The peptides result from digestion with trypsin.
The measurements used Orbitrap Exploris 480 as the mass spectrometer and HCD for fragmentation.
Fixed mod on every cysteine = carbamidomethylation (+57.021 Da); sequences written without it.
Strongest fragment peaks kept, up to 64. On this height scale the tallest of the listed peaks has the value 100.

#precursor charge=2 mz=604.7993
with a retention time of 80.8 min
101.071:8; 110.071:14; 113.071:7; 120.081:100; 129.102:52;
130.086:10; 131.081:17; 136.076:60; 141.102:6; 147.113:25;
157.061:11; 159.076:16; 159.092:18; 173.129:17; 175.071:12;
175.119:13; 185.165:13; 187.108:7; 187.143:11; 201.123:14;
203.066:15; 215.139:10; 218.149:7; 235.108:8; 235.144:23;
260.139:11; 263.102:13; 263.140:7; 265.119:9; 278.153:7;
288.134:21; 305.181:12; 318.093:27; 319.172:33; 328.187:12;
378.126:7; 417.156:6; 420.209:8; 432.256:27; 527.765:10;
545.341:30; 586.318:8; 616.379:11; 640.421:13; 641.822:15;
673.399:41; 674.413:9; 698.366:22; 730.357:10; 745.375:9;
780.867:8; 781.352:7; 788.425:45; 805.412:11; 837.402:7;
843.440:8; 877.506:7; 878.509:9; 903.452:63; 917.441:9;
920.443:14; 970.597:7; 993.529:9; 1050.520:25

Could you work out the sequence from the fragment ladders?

For the precursor at m/z 604.7993 in charge state 2+, the neutral mass is 1207.584 Da.

With water plus a proton (19.018) as the starting point, the y ladder from the C-terminus reads:
y1 175.119: +156.101 = R
y3 319.172: +144.053 = a gap that may be G + S (this step gives no order)
y4 432.256: +113.084 = L/I
y5 545.341: +113.085 = L/I
y6 616.379: +71.038 = A
y7 673.399: +57.020 = G
y8 788.425: +115.026 = D
y9 903.452: +115.027 = D
y10 1050.520: +147.068 = F
Going from the last y ion to the whole peptide (MH+): 158.07 = a gap that may be A + S, or G + T (this step gives no order)

From these steps alone: [gap 158.07]FDDGALL[gap 144.053]R. L = Leu or Ile.

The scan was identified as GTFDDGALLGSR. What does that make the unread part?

158.07 Da is GT, whose residues add up to 158.069.
144.053 Da is GS, whose residues add up to 144.053.
Its calculated mass is 1207.583 Da, and the precursor gives 1207.584.

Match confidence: 99%
Interpreted peaks: 175.119: y1, 319.172: y3, 432.256: y4, 545.341: y5, 616.379: y6, 673.399: y7, 788.425: y8, 903.452: y9, 1050.520: y10, 159.076: b2, 288.134: b3-H2O, 131.081: a2, 278.153: a3, 235.108: FD-CO internal, 263.102: FD internal, 120.081: imm(F)